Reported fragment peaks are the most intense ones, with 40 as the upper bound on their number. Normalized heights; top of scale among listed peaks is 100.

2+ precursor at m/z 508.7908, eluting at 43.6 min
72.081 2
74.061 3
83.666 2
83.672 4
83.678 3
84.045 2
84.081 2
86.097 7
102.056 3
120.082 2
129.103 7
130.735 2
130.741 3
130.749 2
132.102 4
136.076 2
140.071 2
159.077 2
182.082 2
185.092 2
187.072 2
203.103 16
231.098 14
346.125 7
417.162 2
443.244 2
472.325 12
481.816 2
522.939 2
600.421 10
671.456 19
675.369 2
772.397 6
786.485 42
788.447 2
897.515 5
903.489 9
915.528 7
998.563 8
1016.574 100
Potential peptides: {"TEDAKARLL": "very strong, 99%"}
Modifications: none; Precursor mass error: +0.8 ppm; Explained intensity: 82%; Organism: Homo sapiens
Assignments:
ion	m/z
a1	74.061
Imm-E-18	84.045
Imm-K-17	84.081
Imm-L/I	86.097
Imm-E	102.056
y1	132.102
int DA-28	159.077
int DA	187.072
a2	203.103
b2	231.098
b3	346.125
b4	417.162
b8^2	443.244
y4	472.325
y5	600.421
y6	671.456
b7	772.397
y7	786.485
y8-18	897.515
y8	915.528
parent	1016.574

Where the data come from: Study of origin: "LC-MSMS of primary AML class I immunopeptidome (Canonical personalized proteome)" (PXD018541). Species: Homo sapiens. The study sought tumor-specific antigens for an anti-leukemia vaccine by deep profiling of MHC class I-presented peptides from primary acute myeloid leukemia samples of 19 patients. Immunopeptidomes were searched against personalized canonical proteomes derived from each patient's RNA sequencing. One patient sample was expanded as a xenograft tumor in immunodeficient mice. Experimental condition: material: xenograft tumor from NSG mouse; clinical group: acute myeloid leukemia; extract: MHC class I peptides. Take into account that no protease digestion was applied to these peptides. Instrument of acquisition: Q Exactive HF.